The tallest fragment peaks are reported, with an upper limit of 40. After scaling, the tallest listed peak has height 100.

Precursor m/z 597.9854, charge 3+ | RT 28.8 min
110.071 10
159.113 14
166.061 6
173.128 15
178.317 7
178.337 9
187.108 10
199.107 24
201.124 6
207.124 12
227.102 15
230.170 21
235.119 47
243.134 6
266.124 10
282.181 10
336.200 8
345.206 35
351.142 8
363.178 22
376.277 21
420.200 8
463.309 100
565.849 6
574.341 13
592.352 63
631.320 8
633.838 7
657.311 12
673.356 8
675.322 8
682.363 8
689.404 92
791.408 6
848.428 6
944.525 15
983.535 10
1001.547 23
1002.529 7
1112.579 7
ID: VSLEPHQGPGTPESK(+229.16)
Est. probability: 99%
PTMs: a TMT 6/10/11-plex tag on K15 | Formula: C75[13C]4H127N20[15N]O26 | Theoretical neutral mass: 1790.9366 Da | Backbone bonds with an ion: 9 of 14 | Protein match: Nuclear mitotic apparatus protein 1 (NUMA1, Q14980) | Position in protein: 1990-2004 | Order not shown by the fragments: V1-S2, L3-E4, H6-Q7, P9-T11
Peak assignments: 463.309 [y_2], 689.404 [y_4], 592.352 [y_3], 235.119 [int(PH)], 345.206 [y_4(2+)], 199.107 [int(TP)], 1001.547 [y_8], 363.178 [int(PHQ)], 376.277 [y_1], 230.170 [whole tag], 173.128 [int(SL-CO)], 944.525 [y_7], 227.102 [int(EP)], 159.113 [a_2], 574.341 [y_3-H2O], 207.124 [int(PH-CO)], 282.181 [b_3-H2O], 187.108 [b_2], 110.071 [imm(H)], 266.124 [int(HQ)], 983.535 [y_8-H2O], 682.363 [y_11(2+)], 336.200 [y_4-H2O(2+)], 420.200 [int(PHQG)], 673.356 [y_11-H2O(2+)], 1112.579 [y_9-NH3], 633.838 [y_10(2+)], 243.134 [int(LE)], 848.428 [b_8], 791.408 [b_7], 201.124 [int(SL)]

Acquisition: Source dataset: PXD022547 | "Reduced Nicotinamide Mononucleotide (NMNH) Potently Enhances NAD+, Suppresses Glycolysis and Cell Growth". The sample derives from Homo sapiens. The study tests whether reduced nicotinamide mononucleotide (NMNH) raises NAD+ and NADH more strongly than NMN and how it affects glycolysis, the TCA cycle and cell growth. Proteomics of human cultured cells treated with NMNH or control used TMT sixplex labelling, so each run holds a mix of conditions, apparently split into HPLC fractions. Sample conditions: material: cultured cells. Enzyme used for proteolysis: trypsin. Spectra were recorded on Orbitrap Fusion Lumos using HCD fragmentation.